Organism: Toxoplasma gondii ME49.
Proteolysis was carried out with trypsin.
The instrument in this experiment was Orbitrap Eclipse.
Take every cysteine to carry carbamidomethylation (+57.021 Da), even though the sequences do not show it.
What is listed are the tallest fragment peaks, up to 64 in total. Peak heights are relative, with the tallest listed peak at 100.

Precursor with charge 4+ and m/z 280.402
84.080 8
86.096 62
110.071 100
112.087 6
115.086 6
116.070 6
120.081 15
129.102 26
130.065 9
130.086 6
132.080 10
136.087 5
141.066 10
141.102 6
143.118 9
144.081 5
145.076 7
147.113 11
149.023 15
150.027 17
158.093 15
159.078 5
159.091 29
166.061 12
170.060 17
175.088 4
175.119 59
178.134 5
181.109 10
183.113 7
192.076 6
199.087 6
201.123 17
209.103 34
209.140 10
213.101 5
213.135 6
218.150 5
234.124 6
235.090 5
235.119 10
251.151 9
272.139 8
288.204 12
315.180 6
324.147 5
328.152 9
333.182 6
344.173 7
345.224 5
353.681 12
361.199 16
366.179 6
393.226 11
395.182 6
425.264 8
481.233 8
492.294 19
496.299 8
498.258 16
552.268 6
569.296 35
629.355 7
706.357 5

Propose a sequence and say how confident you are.
LADLHAHWR (confidence 99%)

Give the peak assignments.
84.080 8 ?
86.096 62 imm(L/I)
110.071 100 imm(H)
112.087 6 imm(R-NH3)
115.086 6 ?
116.070 6 ?
120.081 15 ?
129.102 26 ?
130.065 9 ?
130.086 6 ?
132.080 10 ?
136.087 5 ?
141.066 10 ?
141.102 6 ?
143.118 9 ?
144.081 5 ?
145.076 7 ?
147.113 11 ?
149.023 15 ?
150.027 17 ?
158.093 15 y(1)-NH3
159.078 5 ?
159.091 29 imm(W)
166.061 12 ?
170.060 17 ?
175.088 4 ?
175.119 59 y(1)
178.134 5 ?
181.109 10 internal-HA-CO
183.113 7 ?
192.076 6 ?
199.087 6 ?
201.123 17 ?
209.103 34 internal-HA
209.140 10 ?
213.101 5 ?
213.135 6 ?
218.150 5 ?
234.124 6 ?
235.090 5 ?
235.119 10 ?
251.151 9 internal-LH
272.139 8 ?
288.204 12 ?
315.180 6 ?
324.147 5 internal-HW
328.152 9 ?
333.182 6 ?
344.173 7 y(2)-NH3
345.224 5 ?
353.681 12 y(5)++
361.199 16 y(2)
366.179 6 internal-DLH
393.226 11 ?
395.182 6 internal-AHW
425.264 8 ?
481.233 8 y(3)-NH3
492.294 19 ?
496.299 8 ?
498.258 16 y(3)
552.268 6 y(4)-NH3
569.296 35 y(4)
629.355 7 ?
706.357 5 y(5)

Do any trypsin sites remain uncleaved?
The peptide contains none.

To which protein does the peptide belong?
Selenide, water dikinase (TGME49_280560, A0A125YUJ3), residues 285 to 293.